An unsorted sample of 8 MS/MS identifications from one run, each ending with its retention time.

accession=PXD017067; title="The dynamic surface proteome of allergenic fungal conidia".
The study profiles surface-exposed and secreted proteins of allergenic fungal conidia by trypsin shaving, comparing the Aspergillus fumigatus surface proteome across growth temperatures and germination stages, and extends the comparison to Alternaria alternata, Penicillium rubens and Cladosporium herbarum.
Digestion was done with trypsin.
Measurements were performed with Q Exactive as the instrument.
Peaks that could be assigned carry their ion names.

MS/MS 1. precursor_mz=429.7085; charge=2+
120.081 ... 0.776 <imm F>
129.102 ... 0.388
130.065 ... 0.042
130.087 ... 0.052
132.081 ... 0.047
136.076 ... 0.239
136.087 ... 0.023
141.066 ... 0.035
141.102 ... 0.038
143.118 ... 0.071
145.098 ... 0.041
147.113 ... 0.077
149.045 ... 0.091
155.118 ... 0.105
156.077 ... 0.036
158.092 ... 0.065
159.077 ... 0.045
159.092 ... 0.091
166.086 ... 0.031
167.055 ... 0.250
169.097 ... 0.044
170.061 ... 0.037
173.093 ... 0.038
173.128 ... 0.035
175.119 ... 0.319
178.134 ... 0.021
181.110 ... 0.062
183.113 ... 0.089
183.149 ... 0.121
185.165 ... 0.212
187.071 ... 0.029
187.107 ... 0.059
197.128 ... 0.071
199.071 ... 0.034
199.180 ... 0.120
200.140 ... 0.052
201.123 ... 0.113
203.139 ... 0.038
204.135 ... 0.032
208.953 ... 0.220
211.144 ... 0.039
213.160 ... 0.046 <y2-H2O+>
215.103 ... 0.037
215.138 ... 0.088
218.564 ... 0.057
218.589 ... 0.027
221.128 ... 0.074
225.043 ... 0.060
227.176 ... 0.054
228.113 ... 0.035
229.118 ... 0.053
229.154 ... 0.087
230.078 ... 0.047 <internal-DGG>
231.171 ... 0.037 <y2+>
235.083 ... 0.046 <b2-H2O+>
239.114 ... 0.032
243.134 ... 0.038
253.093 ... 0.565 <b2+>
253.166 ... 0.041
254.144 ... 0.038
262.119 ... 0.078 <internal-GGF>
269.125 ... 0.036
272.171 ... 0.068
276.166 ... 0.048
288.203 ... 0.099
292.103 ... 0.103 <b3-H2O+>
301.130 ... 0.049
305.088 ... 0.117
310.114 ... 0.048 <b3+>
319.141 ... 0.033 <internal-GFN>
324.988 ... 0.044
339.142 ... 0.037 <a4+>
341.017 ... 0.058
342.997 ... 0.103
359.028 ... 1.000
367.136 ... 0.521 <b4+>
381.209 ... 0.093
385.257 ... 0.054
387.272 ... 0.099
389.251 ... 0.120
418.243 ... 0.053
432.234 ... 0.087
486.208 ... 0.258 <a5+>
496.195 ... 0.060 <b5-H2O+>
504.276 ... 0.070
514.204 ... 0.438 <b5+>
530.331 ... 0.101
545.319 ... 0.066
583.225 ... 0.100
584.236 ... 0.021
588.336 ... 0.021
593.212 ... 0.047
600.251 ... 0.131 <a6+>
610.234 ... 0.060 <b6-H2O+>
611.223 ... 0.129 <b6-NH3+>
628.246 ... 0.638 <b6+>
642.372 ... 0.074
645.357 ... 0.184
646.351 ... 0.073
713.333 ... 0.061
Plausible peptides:
#1 HDGGFNIV: 0.95
Retention time: 29.2 min

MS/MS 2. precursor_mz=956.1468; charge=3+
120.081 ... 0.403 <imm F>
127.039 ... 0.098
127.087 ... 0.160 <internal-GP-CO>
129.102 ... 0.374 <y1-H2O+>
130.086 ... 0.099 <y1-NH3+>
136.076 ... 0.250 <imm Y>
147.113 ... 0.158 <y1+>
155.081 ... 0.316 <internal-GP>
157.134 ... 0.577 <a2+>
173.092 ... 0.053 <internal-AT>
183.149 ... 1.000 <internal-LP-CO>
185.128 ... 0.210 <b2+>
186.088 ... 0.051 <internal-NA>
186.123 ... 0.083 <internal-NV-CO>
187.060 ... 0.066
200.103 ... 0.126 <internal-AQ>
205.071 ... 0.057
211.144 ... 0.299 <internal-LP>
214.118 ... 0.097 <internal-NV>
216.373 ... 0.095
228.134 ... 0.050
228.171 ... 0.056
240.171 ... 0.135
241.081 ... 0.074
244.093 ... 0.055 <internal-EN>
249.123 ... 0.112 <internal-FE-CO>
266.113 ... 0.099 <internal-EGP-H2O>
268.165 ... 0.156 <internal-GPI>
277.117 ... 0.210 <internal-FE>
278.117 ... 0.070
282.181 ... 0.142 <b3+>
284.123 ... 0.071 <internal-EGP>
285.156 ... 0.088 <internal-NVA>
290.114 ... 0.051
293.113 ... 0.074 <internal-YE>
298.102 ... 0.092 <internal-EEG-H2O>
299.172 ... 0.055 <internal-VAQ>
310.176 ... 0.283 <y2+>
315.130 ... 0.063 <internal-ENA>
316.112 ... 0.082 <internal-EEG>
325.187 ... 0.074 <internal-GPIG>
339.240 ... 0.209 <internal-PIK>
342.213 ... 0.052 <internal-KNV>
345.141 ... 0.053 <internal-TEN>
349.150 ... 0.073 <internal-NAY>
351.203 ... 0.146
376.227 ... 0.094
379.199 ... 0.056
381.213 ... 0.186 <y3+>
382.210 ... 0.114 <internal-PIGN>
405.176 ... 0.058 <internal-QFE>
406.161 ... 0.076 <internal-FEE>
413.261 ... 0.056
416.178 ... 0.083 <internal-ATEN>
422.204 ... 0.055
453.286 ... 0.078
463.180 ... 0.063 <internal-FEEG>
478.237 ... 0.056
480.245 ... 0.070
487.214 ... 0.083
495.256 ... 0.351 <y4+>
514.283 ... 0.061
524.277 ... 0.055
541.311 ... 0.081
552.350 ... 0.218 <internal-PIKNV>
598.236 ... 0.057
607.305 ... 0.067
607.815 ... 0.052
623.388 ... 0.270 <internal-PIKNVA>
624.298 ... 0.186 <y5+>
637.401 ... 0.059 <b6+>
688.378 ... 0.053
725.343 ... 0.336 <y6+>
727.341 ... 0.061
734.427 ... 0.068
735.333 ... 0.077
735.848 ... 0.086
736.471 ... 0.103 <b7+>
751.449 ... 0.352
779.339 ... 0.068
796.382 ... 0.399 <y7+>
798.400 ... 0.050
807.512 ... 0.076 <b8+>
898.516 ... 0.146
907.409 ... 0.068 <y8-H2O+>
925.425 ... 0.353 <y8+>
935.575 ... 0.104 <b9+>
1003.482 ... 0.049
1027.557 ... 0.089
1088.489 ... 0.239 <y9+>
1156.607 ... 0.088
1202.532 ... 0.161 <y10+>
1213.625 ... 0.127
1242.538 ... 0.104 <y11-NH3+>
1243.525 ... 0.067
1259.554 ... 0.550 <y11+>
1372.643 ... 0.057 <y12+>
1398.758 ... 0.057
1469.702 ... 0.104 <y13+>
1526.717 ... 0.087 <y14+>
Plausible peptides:
#1 ALPIKNVAQFEEGPIGNYEATENAYK: 0.99
Retention time: 40.1 min

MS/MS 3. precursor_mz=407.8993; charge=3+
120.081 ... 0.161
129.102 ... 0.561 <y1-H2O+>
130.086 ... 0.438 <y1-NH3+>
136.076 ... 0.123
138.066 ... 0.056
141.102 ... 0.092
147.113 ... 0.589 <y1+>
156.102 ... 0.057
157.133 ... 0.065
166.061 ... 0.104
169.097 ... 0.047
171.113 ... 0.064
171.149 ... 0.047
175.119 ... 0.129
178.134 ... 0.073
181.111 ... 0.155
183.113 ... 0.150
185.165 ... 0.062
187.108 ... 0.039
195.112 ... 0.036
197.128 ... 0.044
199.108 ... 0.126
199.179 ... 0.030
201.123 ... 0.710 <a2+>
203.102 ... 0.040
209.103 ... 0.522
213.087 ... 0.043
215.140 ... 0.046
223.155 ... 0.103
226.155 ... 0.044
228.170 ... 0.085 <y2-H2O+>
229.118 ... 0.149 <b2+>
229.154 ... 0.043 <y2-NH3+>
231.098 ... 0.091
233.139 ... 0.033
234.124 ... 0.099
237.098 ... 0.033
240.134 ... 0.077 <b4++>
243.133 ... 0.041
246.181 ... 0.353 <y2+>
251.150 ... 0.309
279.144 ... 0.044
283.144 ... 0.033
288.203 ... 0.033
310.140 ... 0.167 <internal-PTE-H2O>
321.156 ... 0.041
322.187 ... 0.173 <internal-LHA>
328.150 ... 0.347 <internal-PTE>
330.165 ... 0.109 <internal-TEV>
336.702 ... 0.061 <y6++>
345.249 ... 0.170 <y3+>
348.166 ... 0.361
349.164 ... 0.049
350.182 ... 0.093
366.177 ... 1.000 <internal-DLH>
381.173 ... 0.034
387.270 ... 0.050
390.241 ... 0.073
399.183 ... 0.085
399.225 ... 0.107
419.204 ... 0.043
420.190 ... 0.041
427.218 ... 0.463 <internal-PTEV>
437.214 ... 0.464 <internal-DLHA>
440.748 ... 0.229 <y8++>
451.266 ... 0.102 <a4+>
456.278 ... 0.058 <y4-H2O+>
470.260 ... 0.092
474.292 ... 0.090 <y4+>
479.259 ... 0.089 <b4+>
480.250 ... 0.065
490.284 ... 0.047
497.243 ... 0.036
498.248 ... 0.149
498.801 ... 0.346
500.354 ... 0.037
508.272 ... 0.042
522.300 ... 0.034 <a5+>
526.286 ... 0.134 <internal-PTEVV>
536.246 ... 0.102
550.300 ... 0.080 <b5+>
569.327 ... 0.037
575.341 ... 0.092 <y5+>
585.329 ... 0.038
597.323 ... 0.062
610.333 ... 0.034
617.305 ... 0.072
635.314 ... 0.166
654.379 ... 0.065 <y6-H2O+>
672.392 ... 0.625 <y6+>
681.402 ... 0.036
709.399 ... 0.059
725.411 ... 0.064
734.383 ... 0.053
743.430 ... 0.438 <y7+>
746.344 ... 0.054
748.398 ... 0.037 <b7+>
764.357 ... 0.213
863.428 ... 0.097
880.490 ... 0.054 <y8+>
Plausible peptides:
#1 IDLHAPTEVVK: 0.99
Retention time: 26.2 min

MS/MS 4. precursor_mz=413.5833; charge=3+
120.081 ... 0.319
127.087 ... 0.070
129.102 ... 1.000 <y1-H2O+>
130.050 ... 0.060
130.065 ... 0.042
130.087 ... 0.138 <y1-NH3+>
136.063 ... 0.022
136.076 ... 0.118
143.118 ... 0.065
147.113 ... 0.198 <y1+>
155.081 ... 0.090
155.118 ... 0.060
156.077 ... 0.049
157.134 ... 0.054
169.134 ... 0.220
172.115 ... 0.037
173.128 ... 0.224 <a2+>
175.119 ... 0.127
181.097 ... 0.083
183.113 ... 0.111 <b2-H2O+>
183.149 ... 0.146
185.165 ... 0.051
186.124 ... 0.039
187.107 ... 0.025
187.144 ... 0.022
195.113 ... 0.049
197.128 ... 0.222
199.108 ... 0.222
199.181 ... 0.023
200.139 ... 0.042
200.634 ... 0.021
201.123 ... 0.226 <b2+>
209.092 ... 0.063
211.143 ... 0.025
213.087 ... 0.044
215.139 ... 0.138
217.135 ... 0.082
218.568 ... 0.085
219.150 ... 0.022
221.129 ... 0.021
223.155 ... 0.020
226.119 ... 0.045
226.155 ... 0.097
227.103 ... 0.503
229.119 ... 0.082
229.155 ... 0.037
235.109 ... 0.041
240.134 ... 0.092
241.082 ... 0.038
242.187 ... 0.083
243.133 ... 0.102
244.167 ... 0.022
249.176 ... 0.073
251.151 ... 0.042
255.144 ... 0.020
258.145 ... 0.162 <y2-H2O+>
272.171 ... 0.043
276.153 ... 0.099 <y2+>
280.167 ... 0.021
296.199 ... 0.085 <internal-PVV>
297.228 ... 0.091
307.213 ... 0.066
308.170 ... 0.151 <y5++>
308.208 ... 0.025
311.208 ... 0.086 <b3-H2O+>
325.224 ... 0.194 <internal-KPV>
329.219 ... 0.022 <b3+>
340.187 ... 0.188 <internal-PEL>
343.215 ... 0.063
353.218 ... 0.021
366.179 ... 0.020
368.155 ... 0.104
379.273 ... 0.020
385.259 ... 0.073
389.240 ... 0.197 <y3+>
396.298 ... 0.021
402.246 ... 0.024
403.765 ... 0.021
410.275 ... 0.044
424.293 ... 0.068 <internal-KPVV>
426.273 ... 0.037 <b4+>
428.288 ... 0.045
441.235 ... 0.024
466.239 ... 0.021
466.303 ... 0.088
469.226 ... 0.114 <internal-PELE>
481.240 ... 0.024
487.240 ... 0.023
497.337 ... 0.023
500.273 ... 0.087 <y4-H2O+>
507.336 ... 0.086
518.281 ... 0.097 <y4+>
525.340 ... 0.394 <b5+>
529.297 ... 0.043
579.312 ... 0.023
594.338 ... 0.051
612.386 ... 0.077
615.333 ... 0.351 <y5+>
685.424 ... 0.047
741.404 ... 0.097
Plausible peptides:
#1 SLKPVVPELEK: 0.99
Retention time: 25.1 min

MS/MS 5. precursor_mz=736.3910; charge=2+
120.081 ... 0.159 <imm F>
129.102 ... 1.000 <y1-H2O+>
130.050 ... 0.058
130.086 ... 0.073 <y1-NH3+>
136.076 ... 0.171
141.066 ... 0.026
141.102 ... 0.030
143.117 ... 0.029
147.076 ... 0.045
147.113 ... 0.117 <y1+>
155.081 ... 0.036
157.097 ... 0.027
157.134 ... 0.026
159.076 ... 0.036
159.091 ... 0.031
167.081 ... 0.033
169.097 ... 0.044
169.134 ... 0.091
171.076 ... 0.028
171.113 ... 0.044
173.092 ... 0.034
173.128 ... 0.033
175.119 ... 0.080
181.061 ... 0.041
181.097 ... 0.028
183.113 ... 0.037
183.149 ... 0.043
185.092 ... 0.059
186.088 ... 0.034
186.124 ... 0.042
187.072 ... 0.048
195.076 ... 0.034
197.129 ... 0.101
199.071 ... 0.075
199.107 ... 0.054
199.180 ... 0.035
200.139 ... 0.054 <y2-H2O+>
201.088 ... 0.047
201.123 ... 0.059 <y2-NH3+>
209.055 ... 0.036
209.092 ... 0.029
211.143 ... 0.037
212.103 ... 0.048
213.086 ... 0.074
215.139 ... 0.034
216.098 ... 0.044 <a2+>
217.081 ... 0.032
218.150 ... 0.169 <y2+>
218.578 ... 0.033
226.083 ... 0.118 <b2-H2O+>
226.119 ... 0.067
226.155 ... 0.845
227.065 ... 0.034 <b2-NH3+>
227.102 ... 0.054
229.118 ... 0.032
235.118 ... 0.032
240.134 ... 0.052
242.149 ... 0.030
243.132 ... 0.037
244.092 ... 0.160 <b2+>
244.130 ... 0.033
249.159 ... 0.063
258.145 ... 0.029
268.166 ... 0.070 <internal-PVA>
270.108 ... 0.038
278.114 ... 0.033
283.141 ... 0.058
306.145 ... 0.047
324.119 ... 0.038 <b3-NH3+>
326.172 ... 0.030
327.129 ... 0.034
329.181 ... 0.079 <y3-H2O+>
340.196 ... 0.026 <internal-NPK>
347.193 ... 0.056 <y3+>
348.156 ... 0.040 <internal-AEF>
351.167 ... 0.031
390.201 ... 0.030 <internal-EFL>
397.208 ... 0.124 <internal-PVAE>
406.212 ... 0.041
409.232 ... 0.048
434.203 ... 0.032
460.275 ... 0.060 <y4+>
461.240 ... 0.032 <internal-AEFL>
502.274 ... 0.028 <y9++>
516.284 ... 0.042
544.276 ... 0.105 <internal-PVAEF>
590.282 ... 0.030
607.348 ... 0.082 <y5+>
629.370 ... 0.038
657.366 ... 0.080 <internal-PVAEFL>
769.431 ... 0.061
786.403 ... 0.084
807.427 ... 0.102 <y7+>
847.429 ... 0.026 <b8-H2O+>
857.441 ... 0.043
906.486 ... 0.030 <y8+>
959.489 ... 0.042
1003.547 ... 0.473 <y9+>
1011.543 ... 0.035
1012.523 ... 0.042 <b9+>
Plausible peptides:
#1 ENPKPVAEFLEAK: 0.99
Retention time: 29.2 min

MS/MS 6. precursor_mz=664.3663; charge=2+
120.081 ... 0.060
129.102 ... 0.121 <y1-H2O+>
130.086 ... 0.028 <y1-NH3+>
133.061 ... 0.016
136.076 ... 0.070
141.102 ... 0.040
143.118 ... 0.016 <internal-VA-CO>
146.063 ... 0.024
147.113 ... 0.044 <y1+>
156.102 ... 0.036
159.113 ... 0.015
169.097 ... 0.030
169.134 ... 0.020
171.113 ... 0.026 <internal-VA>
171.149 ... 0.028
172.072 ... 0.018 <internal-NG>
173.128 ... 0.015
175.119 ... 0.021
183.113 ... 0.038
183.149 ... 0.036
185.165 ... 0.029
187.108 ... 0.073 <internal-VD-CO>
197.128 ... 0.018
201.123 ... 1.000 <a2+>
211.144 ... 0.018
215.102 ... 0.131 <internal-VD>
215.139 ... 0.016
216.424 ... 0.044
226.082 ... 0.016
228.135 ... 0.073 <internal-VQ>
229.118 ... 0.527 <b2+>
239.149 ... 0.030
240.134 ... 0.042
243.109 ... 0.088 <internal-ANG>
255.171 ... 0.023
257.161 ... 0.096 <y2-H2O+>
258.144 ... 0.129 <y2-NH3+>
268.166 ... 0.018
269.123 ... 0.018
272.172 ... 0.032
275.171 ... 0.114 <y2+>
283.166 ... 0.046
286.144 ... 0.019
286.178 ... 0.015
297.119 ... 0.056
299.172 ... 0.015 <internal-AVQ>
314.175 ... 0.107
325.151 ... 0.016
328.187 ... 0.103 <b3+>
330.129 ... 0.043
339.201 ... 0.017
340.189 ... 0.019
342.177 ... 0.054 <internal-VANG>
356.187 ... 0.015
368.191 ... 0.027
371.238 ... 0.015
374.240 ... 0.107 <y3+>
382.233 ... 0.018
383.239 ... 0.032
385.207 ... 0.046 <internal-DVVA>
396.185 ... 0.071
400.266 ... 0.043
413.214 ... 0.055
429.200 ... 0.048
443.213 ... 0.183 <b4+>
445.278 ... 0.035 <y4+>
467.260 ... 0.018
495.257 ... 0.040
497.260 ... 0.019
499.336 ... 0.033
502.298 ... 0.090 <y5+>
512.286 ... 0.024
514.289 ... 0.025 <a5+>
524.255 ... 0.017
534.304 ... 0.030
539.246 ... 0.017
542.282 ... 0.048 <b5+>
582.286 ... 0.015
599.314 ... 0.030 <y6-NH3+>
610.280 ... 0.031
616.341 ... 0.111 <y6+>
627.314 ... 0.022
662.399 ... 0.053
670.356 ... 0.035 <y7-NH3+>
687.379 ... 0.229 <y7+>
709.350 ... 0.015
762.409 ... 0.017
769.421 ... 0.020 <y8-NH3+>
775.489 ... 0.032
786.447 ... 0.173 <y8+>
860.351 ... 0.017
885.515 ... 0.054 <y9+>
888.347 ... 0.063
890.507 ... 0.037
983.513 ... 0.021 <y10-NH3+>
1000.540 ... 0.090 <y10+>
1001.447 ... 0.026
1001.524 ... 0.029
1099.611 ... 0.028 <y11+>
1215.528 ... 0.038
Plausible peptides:
#1 DIVDVVANGAVQK: 0.99
Retention time: 37.5 min

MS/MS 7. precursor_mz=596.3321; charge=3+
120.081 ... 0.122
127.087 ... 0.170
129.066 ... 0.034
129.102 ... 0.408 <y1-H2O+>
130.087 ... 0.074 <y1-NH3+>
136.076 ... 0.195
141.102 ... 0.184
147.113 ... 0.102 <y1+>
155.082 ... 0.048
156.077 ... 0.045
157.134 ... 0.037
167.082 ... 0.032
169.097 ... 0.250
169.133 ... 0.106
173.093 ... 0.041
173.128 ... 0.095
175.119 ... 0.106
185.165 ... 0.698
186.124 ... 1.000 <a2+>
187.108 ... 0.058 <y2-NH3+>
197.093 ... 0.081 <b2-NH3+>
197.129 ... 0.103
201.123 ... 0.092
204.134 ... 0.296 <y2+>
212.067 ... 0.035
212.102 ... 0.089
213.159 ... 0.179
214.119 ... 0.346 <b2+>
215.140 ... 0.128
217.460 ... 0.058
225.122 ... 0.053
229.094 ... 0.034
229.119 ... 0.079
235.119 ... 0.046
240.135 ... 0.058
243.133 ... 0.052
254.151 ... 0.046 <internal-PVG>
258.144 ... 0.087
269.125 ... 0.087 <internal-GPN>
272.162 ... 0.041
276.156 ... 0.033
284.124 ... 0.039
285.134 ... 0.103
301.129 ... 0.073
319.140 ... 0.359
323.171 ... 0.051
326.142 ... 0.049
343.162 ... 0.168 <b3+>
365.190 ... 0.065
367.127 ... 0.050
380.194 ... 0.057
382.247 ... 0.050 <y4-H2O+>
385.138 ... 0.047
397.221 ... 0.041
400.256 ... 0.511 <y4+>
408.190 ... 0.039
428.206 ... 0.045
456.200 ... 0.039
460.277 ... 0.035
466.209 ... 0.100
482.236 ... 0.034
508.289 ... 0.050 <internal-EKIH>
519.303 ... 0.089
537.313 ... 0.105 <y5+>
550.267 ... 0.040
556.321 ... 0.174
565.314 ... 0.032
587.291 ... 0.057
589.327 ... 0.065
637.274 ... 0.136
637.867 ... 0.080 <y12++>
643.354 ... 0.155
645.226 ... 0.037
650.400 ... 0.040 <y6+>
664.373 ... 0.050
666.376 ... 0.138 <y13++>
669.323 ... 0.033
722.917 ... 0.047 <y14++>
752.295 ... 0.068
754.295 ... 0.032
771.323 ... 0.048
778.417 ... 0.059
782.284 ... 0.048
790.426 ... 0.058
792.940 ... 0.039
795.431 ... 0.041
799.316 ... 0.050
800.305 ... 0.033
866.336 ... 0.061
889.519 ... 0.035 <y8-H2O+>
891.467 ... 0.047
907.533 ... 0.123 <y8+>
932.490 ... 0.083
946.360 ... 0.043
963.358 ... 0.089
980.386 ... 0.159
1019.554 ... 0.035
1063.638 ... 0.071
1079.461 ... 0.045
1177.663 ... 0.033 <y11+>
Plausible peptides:
#1 NVELGPNGVEKIHPVGK: 0.99
Retention time: 22.6 min

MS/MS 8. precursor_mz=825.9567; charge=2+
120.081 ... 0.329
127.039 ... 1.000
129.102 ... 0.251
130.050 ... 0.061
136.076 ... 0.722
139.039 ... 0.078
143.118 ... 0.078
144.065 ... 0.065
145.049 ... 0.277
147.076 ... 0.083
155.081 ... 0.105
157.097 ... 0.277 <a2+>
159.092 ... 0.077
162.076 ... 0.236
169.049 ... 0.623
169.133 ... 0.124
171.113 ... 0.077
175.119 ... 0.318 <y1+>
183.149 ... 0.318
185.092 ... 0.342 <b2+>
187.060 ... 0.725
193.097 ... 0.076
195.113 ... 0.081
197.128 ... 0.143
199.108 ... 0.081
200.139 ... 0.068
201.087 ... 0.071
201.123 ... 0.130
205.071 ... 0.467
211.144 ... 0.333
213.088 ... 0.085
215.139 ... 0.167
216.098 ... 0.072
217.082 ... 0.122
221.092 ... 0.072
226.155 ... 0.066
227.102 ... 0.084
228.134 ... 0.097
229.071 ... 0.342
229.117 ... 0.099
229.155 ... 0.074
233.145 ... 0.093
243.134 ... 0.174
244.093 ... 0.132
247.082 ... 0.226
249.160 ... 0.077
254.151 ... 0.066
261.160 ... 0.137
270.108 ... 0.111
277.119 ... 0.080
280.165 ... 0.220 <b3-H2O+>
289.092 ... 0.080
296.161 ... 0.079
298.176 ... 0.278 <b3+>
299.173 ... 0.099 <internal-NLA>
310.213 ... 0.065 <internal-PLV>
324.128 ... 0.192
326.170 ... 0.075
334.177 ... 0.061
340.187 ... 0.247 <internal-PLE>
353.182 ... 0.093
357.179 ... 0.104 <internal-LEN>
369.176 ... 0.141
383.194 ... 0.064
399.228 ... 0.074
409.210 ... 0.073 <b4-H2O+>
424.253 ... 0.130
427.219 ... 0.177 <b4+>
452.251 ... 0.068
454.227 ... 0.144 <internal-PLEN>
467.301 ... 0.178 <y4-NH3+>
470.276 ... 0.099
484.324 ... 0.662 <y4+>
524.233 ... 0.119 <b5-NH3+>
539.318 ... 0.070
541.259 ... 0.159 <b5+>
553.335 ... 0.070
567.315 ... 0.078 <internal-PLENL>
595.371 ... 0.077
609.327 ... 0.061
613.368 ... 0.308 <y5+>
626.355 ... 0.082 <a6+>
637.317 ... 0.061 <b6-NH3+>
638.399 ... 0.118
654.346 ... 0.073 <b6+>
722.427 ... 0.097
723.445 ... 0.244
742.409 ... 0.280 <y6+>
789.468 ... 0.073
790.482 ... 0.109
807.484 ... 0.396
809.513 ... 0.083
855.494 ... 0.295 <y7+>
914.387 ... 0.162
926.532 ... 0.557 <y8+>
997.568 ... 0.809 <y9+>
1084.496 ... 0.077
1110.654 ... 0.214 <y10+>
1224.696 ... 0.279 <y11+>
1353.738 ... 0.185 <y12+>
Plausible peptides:
#1 SPLENLAAIEEPLVR: 0.99
Retention time: 45.8 min